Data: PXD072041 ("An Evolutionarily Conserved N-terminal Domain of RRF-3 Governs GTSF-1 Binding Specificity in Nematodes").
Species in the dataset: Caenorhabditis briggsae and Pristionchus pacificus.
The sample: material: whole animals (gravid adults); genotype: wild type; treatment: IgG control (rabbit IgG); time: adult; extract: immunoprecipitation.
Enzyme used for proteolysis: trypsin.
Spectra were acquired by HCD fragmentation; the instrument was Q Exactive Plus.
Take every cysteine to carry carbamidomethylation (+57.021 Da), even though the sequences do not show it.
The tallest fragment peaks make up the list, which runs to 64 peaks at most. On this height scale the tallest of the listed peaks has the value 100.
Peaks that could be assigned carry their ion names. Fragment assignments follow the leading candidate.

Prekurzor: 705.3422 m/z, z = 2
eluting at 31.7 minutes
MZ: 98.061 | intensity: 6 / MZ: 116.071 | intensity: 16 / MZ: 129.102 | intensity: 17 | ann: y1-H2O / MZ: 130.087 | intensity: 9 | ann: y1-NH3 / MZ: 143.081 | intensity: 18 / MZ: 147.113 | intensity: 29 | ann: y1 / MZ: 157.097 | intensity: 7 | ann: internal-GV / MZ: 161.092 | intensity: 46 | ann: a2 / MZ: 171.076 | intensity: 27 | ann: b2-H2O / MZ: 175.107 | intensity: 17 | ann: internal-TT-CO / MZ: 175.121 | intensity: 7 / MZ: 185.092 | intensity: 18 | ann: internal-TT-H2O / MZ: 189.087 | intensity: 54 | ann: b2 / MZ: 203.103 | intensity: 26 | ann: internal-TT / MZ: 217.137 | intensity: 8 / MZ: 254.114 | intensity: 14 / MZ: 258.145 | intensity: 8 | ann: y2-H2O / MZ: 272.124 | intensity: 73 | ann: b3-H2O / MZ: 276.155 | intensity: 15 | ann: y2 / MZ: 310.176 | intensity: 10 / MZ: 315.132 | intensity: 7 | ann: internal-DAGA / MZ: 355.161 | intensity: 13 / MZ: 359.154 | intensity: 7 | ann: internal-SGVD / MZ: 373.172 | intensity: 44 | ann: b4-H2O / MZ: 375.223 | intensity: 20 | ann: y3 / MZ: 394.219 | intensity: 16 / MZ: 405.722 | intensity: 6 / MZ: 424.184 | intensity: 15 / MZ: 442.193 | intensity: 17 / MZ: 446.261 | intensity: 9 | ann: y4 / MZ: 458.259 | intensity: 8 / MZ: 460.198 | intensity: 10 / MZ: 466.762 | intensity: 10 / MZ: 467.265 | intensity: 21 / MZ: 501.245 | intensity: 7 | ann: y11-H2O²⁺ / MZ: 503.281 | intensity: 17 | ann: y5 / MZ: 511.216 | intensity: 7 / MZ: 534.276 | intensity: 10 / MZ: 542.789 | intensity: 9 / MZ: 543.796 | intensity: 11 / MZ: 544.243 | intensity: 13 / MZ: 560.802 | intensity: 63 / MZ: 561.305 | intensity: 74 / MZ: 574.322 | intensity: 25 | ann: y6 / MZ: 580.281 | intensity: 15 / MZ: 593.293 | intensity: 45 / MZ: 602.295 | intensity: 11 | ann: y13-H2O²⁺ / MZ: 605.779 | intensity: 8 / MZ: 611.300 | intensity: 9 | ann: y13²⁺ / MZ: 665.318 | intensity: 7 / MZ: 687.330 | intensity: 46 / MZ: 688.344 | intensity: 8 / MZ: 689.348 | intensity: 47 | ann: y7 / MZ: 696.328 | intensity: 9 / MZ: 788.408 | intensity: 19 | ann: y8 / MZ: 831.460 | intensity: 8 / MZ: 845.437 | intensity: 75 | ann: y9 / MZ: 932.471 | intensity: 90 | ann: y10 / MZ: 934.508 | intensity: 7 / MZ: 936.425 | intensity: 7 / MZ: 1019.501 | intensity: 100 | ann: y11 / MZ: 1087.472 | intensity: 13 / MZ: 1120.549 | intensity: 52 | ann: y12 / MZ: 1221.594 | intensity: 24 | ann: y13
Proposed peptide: STTTSSGVDAGAVEK
Match confidence: 0.99
Modifications: none; Molecular formula: C56H96N16O26; Error: +1.2 ppm; Bonds covered: 13 of 14; Observed mass: 1408.670 Da